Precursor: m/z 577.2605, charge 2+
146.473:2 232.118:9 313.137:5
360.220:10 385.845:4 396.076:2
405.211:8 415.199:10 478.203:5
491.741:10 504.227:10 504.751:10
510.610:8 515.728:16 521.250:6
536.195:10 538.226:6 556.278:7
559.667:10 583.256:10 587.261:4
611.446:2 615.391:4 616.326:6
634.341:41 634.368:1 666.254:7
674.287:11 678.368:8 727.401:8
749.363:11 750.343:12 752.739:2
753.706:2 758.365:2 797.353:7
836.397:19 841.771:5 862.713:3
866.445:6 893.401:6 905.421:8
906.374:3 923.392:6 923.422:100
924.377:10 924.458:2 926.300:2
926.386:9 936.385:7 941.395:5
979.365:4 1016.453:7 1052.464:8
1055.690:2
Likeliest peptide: TESSDLGGTMR (confidence 0.99)
Molecular formula: C44H76N14O20S | Calculated monoisotopic mass: 1152.5081 Da | Mass error: -1.4 ppm | Explained intensity: 42% | Bond coverage: 6 of 10 | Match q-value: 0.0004 | Neutral mass: 1152.506 Da | Order not shown by the fragments: G7-R11
Assigned peaks:
504.23 → y5-NH3
521.25 → y5
616.33 → y6-H2O
634.34 → y6
749.36 → y7
836.40 → y8
905.42 → y9-H2O
923.42 → y9
1052.46 → y10

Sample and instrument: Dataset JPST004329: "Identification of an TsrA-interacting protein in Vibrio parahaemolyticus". Proteolysis: trypsin.